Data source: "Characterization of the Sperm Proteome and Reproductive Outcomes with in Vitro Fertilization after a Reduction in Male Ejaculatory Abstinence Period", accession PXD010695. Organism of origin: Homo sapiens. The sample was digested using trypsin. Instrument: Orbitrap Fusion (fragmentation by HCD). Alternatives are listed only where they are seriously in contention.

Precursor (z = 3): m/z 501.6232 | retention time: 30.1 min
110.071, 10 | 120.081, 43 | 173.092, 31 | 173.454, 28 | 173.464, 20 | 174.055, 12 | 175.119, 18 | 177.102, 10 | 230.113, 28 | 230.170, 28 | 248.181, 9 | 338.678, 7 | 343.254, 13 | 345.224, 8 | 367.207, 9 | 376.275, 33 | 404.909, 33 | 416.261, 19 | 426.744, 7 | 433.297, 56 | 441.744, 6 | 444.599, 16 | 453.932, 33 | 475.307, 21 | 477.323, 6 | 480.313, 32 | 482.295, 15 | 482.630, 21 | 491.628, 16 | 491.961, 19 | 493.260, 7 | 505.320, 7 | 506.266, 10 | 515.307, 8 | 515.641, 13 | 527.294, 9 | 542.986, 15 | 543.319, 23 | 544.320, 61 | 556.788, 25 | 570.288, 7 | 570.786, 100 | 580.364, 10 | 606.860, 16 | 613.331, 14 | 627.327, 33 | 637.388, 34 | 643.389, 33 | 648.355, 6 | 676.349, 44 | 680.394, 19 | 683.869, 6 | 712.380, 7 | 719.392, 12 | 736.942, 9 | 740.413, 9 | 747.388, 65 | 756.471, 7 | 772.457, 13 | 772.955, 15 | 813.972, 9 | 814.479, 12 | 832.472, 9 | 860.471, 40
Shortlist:
* [TMT6plex]-EVW[Dioxidation]ALVQAGIR - 85%
Theoretical neutral mass: 1501.8456 Da
Matched intensity: 27%
Bonds covered: 7 of 10
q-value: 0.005
Protein match: Fatty acid synthase (FASN, P49327)
Protein's organism: Homo sapiens
Order taken from the database: E1-W3, G9-I10
Annotation: 175.119 is y1, 345.224 is y3, 416.261 is y4, 544.320 is y5, 643.389 is y6, 756.471 is y7, 676.349 is b3, 747.388 is b4, 860.471 is b5, 527.294 is y5-NH3, 648.355 is a3, 719.392 is a4, 832.472 is a5, 230.170 is intact tag